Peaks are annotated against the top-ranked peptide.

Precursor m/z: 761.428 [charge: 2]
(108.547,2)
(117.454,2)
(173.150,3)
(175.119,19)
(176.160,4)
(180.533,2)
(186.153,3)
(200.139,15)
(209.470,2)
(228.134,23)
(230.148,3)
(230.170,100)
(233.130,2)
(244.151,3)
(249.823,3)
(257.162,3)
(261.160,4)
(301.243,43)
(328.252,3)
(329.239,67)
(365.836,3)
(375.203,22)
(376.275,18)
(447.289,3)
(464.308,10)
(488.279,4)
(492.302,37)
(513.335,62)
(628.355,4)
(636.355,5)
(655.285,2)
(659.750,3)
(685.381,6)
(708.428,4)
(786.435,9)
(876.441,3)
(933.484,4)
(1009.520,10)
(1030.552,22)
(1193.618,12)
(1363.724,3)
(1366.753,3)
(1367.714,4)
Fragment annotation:
- intact tag, 230.17
- a(1), 301.24
- b(1), 329.24
- y(1), 376.28
- a(2), 464.31
- b(2), 492.30
- y(2), 513.34
- y(3), 628.36
- PFTGDH internal, 655.29
- y(4), 685.38
- y(5), 786.44
- b(7), 1009.52
- y(7), 1030.55
- y(8), 1193.62
Sequence: [TMT6plex]-VYPFTGDHK[TMT6plex] (prob. 99%)
Elemental formula: C66[13C]8H110N14[15N]2O18; Theoretical neutral mass: 1520.8393 Da; Cleavages seen: 7 of 8; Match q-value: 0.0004; Protein's organism: Homo sapiens; Peptide ends: one end was not made by the enzyme; Stretches of unproven order: P3-F4

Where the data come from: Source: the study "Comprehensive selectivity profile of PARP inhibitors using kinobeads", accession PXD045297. Organism(s): Homo sapiens. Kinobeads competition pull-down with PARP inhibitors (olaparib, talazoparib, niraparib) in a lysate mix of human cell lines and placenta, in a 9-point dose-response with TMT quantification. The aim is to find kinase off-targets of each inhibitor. Recorded for this sample: material: lysate mix of HEK293, K-562, HepG2 cells and placenta; method: kinobeads pull-down, TMT labelled. The protein sample was treated with trypsin for digestion.